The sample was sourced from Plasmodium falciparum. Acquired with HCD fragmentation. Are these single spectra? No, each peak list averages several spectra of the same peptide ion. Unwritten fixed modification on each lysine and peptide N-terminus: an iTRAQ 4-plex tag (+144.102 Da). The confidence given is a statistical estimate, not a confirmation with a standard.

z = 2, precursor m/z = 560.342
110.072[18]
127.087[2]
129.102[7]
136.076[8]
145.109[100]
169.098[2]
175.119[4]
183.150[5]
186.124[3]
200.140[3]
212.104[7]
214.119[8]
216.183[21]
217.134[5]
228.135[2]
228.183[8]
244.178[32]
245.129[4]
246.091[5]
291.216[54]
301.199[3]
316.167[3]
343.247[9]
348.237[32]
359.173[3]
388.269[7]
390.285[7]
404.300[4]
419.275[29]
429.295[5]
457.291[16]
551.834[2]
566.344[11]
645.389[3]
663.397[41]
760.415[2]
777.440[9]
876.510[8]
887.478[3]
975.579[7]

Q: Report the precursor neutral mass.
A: With 1.00728 as the proton mass, (m/z − 1.00728) × 2 = 1118.669 Da.

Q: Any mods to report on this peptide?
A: Nope.

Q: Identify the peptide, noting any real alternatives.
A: VVNPFAGK (99%)

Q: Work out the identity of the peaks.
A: tag ion at 145.109 | int. VN-CO at 186.124 | int. NP at 212.104 | int. VN at 214.119 | a1+ at 216.183 | int. PF-CO at 217.134 | b1+ at 244.178 | int. PF at 245.129 | y1+ at 291.216 | int. PFA at 316.167 | b2+ at 343.247 | y2+ at 348.237 | int. NPF at 359.173 | y3+ at 419.275 | a3+ at 429.295 | b3+ at 457.291 | prec-NH3++ at 551.834 | y4+ at 566.344 | y5+ at 663.397 | y6-NH3+ at 760.415 | y6+ at 777.440 | y7+ at 876.510

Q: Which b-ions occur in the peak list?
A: b1, b2 and b3.